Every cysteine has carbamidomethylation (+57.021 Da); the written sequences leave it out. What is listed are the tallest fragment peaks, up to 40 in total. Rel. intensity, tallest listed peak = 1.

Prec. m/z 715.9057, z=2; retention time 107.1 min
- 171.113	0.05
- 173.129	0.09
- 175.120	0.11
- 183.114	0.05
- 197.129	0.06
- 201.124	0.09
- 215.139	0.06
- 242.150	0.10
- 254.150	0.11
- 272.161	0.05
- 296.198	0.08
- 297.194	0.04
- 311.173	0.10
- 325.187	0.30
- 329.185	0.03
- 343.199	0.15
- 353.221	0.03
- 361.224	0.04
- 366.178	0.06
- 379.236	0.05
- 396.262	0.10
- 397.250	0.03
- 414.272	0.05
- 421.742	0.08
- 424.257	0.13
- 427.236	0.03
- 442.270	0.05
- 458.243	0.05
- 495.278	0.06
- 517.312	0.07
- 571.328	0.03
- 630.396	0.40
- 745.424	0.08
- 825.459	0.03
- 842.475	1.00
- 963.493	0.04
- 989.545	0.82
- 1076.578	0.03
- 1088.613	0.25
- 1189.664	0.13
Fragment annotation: 171.113 [int. GL]; 173.129 [int. TV-CO]; 175.120 [y1]; 183.114 [int. TV-H2O]; 197.129 [int. LT-H2O]; 201.124 [int. TV]; 215.139 [int. LT]; 242.150 [b3]; 254.150 [int. GLT-H2O]; 272.161 [int. GLT]; 325.187 [b4-H2O]; 343.199 [b4]; 361.224 [y3]; 414.272 [a5]; 421.742 [y8^2]; 424.257 [b5-H2O]; 442.270 [b5]; 495.278 [y9^2]; 517.312 [y5]; 571.328 [b6-H2O]; 630.396 [y6]; 745.424 [y7]; 842.475 [y8]; 989.545 [y9]; 1088.613 [y10]; 1189.664 [y11]
Best match: AGLTVFPDLGVSVR [almost certain]
PTMs: none
Formula: C65H107N17O19
Calculated mass: 1429.7929 Da
Precursor error: +2.7 ppm
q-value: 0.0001
Precursor neutral mass: 1429.797 Da
Order not shown by the fragments: A1-L3, G10-V11, S12-V13

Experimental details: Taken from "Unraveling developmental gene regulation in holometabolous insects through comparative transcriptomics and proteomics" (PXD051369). The sample comes from Bombyx mori. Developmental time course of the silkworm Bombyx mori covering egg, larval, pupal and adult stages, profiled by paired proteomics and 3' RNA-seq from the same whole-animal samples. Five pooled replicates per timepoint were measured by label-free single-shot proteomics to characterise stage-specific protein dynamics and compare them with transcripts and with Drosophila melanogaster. Conditions of this sample: material: whole animal; time: pupa, day 3 post-pupation; stage: pupa. Cleaved with trypsin. For these measurements the instrument was Orbitrap Exploris 480 and fragmentation was done by HCD.